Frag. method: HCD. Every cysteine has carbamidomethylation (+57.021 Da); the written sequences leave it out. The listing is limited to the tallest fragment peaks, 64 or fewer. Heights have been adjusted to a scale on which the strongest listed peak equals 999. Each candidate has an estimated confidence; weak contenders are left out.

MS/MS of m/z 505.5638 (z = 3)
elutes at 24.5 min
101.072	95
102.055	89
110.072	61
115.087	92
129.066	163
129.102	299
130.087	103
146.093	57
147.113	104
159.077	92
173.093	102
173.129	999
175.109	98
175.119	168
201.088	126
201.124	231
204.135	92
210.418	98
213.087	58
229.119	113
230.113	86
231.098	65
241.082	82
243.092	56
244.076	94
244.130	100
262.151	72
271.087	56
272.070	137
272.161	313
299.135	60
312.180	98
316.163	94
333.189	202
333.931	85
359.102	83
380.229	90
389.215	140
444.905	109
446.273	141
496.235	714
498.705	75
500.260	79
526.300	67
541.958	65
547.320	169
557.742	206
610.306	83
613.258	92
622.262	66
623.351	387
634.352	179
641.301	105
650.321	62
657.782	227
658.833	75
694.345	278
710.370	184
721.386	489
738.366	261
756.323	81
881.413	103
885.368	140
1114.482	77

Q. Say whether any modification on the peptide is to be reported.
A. Yes. To be listed: deamidation on N10.

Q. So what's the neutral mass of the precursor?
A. Subtract 1.00728 from the m/z and multiply the result by 3: 1513.670 Da.

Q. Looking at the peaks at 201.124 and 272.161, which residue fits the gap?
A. The two peaks differ by 71.037; this matches alanine (A), residue mass 71.037.

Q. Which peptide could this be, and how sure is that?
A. SLAETQEDHN[Deamidated]GGQK
Posterior probability: 0.98
Close rivals: none

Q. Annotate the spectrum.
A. 173.129 is a_2 | 272.161 is b_3 | 129.102 is y_1-H2O | 201.124 is b_2 | 657.782 is y_12^2+ | 557.742 is y_10^2+ | 389.215 is y_4 | 885.368 is y_8 | 641.301 is y_6 | 147.113 is y_1 | 130.087 is y_1-NH3 | 101.072 is imm(Q) | 613.258 is y_11-H2O^2+ | 102.055 is imm(E) | 756.323 is y_7 | 1114.482 is y_10 | 498.705 is y_9-NH3^2+ | 622.262 is y_11^2+ | 110.072 is imm(H)

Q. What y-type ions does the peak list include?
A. y1, y4, y6, y7, y8, y10, y11 and y12.

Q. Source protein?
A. Integrin beta-2 (ITGB2, P05107), residues 83 to 96.